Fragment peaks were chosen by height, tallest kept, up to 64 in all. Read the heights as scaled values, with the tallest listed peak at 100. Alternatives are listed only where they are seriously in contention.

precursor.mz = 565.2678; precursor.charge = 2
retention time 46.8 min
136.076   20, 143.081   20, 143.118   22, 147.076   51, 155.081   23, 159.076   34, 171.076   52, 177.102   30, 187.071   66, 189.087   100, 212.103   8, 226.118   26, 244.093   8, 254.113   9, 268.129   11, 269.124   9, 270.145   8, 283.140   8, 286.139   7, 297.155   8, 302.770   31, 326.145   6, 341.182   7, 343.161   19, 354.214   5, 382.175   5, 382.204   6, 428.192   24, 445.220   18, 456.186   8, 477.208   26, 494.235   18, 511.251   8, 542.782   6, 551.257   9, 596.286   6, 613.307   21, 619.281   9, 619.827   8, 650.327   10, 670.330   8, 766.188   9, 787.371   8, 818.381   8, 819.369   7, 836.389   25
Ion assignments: 147.076 is y2 +AG, 619.281 is y7, 787.371 is y9 +PA, 187.071 is b2 +GE, 286.139 is b3 +V, 343.161 is b4 +G, 511.251 is b6 +PA, 836.389 is b10, 268.129 is b3-H2O, 818.381 is b10-H2O, 819.369 is b10-NH3, 159.076 is a2, 226.118 is internal-GPA, 269.124 is internal-GPN, 283.140 is internal-GPAG, 326.145 is internal-GPNG, 494.235 is internal-PAGPNG
Candidate: GEVGPAGPNGFAG (confident)
Share of listed intensity explained: 38%; Bond coverage: 6 of 12; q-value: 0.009; Protein: Collagen alpha-2(I) chain (COL1A2, P08123); Organism: Homo sapiens; Specificity: one end was not made by the enzyme

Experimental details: Taxon: Homo sapiens. Conditions of this sample: material: dental calculus; extract: demineralized, SP3 protein extraction. Proteins were subjected to digestion with trypsin. What were the spectra measured on? Q Exactive.